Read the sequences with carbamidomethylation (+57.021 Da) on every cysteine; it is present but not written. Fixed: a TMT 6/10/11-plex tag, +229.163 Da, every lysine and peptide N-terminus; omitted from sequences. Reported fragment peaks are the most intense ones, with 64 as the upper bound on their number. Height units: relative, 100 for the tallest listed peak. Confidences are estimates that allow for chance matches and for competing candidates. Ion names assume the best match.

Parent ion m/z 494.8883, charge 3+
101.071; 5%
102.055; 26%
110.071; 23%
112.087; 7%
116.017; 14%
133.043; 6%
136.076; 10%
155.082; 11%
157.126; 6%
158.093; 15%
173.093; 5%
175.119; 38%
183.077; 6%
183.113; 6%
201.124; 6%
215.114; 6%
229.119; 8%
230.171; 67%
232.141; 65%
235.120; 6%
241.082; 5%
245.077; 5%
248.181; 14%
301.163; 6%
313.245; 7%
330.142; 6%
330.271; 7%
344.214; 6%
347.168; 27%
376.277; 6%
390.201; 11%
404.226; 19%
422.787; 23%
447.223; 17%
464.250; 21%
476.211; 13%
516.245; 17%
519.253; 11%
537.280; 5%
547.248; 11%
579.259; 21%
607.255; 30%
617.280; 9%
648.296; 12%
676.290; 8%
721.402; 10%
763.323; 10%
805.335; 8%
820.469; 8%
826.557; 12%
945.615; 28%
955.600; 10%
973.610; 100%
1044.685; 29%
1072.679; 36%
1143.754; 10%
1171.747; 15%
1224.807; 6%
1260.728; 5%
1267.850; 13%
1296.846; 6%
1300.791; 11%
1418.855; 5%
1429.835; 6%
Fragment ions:
- immonium Q, 101.07
- immonium E, 102.06
- immonium R-NH3, 112.09
- immonium C(cam), 133.04
- y1-NH3, 158.09
- y1, 175.12
- cleaved tag, 230.17
- b1, 390.20
- y3, 404.23
- b2, 447.22
- y4, 519.25
- a3, 579.26
- b3, 607.26
- y5, 648.30
- y6, 763.32
Top hit: CGCLDEDTQR
Probability correct: 99%
Also possible: none close
Modifications: only the fixed ones
Monoisotopic mass: 1481.6442 Da
Mass error: -0.7 ppm
Share of listed intensity explained: 30%
Bonds covered: 8 of 9
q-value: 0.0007
Protein match: Epiplakin (EPPK1, P58107)
Order not fixed by the main ion series: T8-Q9

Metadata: Organism(s): Homo sapiens. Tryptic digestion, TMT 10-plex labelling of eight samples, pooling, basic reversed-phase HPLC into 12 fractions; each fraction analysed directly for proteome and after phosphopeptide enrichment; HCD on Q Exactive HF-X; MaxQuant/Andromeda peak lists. Sample conditions: strain: iPSC line with NKX2-1 GFP and SFTPC tdTomato reporters; material: iPSC-derived alveolar epithelial type 2 cells; genotype: doxycycline-inducible KRAS G12D in AAVS1; extract: whole proteome; tmt mix: doxycycline vs vehicle. The digestion used trypsin. Instrument | Q Exactive HF-X. Note that fragments of known charge are reported as if singly charged.